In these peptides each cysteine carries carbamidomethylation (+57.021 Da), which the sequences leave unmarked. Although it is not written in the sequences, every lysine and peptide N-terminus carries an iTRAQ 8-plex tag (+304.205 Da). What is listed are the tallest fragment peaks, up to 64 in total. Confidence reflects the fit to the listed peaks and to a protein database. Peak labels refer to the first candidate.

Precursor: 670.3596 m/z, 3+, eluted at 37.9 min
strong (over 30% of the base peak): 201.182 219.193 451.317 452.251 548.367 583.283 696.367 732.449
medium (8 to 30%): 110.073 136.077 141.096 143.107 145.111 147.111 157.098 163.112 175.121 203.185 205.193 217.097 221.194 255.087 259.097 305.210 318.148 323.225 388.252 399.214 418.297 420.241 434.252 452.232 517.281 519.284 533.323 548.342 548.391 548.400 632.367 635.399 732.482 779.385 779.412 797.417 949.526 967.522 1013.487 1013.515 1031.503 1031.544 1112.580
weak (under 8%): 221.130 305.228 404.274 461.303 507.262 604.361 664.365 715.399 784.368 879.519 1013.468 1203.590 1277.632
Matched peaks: y1+ 451.317, y2+ 548.367, y3+ 635.399, y4+ 732.449, y5+ 879.519, y7++ 533.323, b1+ 452.251, b2+ 583.283, b3+ 696.367, b4+ 797.417, b6+ 1031.503, b8+ 1277.632, b2-CH4SO+ 519.284, b3-CH4SO+ 632.367, b4-H2O+ 779.412, b6-CH4SO+ 967.522, b6-H2O+ 1013.515, b7-H2O+ 1112.580, parent-H2O+++ 664.365, cleaved tag 305.210
Ranking:
* M[+15.9949]MLTFSVFPSPK (more likely than not)
* MM[+15.9949]LTFSVFPSPK (less likely)
Precursor neutral mass: 2008.057 Da

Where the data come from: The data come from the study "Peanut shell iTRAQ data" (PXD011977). The sample was prepared from Arachis hypogaea. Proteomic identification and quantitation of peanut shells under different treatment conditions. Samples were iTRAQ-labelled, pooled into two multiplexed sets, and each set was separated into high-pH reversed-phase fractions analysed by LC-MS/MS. Recorded for this sample: run type: fraction series; material: shell; extract: high-pH reversed-phase peptide fraction; itraq channels: mixed treatment conditions. Digestion of the proteins employed trypsin. Data were collected on TripleTOF 5600.